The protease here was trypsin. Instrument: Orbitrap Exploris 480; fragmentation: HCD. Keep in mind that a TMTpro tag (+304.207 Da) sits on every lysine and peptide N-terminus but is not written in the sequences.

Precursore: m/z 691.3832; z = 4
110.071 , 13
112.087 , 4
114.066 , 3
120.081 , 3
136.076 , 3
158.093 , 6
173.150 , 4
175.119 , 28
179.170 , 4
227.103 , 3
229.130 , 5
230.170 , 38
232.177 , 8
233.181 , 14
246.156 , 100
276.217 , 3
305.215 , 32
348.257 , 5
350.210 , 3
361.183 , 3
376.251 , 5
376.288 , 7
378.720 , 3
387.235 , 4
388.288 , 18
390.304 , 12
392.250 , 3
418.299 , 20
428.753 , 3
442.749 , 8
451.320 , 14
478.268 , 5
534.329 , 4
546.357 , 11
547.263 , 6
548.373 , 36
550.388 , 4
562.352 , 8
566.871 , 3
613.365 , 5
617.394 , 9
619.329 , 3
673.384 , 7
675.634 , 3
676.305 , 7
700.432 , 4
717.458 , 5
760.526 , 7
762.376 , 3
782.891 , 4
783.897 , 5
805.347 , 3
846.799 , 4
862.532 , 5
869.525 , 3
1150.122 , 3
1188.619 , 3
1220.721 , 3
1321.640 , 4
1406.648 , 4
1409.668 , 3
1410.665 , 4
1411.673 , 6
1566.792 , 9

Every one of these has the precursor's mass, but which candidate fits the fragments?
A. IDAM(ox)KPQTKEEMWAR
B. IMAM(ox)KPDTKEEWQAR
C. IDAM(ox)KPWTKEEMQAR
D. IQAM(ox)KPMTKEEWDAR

D, namely IQAM(ox)KPMTKEEWDAR. Matched b and y ions: 3 for A, 3 for B, 3 for C and 12 for D.

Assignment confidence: 99%
Fragment ions: 246.156 [y2], 305.215 [intact tag], 175.119 [y1], 418.299 [b1], 390.304 [a1], 546.357 [b2], 1566.792 [y10], 617.394 [b3], 676.305 [y5], 158.093 [y1-NH3], 547.263 [y4], 229.130 [y2-NH3], 783.897 [y10^2], 112.087 [imm(R-NH3)], 700.432 [b4-CH4SO], 361.183 [y3], 619.329 [y7^2], 805.347 [y6]